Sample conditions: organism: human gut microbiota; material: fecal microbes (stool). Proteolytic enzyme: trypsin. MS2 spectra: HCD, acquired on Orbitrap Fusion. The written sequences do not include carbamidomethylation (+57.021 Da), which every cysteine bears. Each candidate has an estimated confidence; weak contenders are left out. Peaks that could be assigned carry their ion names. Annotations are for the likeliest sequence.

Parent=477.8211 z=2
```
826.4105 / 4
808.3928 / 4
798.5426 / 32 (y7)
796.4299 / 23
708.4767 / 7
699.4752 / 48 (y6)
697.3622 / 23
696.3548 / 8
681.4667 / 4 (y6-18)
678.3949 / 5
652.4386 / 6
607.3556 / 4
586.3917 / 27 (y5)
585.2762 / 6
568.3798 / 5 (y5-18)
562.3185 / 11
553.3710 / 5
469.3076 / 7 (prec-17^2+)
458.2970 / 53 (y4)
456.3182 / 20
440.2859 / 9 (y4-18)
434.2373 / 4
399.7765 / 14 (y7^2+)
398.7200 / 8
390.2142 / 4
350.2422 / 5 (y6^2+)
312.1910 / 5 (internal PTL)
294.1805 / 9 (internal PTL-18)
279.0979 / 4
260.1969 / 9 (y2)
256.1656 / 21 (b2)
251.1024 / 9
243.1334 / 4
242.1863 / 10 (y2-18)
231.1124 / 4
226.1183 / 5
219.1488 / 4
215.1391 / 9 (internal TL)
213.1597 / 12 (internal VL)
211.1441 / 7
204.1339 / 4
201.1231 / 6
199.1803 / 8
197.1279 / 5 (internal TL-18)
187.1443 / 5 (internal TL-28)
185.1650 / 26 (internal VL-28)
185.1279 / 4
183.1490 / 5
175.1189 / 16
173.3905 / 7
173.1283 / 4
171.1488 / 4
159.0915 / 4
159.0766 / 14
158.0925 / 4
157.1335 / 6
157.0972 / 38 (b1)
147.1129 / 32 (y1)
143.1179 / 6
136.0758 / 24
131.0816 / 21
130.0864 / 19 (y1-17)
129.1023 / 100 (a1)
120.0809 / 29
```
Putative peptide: [Carbamyl]-IVLKPTLK, probability 90%
Calculated monoisotopic mass: 953.6274 Da
Matched intensity: 59%
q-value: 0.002
Precursor neutral mass: 953.628 Da